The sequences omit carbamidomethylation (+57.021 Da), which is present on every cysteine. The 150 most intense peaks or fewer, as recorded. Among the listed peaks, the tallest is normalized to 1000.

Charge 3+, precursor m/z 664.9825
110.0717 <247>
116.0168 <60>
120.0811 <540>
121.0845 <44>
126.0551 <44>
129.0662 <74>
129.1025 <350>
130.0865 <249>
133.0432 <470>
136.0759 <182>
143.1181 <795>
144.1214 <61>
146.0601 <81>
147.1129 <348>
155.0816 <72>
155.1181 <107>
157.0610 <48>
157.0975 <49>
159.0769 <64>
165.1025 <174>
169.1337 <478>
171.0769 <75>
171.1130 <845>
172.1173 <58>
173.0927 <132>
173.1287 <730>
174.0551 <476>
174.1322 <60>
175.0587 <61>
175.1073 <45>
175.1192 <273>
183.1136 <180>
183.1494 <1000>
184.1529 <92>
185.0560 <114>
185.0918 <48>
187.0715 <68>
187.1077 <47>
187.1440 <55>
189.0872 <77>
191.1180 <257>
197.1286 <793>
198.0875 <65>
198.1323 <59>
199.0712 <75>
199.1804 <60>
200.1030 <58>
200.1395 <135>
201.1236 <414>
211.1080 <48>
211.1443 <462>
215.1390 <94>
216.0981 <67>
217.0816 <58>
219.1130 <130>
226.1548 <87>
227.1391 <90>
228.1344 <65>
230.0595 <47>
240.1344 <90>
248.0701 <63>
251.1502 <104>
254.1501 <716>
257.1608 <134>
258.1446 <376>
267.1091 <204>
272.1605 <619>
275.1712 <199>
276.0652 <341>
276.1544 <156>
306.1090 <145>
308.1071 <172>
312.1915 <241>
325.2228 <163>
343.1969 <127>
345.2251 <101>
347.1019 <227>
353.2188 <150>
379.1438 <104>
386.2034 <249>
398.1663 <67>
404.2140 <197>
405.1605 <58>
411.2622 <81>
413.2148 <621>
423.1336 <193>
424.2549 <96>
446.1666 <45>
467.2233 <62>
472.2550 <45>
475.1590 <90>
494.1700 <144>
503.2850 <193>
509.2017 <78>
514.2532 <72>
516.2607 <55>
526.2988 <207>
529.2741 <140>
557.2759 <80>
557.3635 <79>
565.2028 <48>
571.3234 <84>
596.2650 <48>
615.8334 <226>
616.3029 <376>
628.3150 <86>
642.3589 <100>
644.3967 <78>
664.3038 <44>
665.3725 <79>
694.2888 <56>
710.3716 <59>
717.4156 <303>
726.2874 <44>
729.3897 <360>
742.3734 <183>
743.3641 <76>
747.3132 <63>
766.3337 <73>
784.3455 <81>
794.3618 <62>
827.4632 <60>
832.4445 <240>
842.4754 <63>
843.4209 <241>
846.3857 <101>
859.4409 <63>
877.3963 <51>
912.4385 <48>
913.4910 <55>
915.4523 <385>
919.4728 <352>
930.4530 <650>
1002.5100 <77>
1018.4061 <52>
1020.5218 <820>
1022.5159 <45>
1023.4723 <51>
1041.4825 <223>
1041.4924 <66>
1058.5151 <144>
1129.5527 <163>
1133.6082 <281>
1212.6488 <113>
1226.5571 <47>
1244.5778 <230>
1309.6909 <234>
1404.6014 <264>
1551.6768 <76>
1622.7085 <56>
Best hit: VATVAFCDAQSTSEIHEK, probability 99%
Formula: C84H133N23O31S
Mass error: -0.1 ppm
Explained intensity: 39%
Cleavages seen: 15 of 17
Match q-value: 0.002
Precursor neutral mass: 1991.926 Da
Order not fixed by the main ion series: V1-A2, S13-E14
Ions assigned: [(110.0717, "imm H"), (120.0811, "imm F"), (121.0845, "imm F M+1"), (129.1025, "y1-H2O"), (130.0865, "y1-NH3"), (133.0432, "imm C(cam)"), (143.1181, "a2"), (144.1214, "a2 M+1"), (147.1129, "y1"), (171.1130, "b2"), (172.1173, "b2 M+1"), (254.1501, "b3-H2O"), (258.1446, "y2-H2O"), (272.1605, "b3"), (276.1544, "y2"), (343.1969, "internal ATVA"), (347.1019, "internal CDA"), (353.2188, "b4-H2O"), (379.1438, "internal AFC"), (405.1605, "internal STSE"), (413.2148, "y3"), (423.1336, "internal FCD"), (424.2549, "b5-H2O"), (467.2233, "internal SEIH"), (475.1590, "internal CDAQ"), (494.1700, "internal AFCD"), (526.2988, "y4"), (571.3234, "b6-H2O"), (694.2888, "y12-NH3^2+"), (742.3734, "y6"), (843.4209, "y7"), (846.3857, "b8-H2O"), (912.4385, "y8-H2O"), (930.4530, "y8"), (1041.4825, "y9-NH3"), (1058.5151, "y9"), (1129.5527, "y10"), (1226.5571, "y11-H2O"), (1244.5778, "y11"), (1404.6014, "y12"), (1551.6768, "y13"), (1622.7085, "y14")]

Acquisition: Species in the dataset: Spodoptera frugiperda and Trichoplusia ni. The sample: strain: Sf21; material: cells; extract: tryptic peptides, high pH reversed-phase prefractionated; method: MaxQuant Andromeda peak list, HCD FTMS. Protein cleavage by trypsin. These are deconvoluted peaks, so an ion of higher charge, the precursor included, can appear at its 1+ m/z.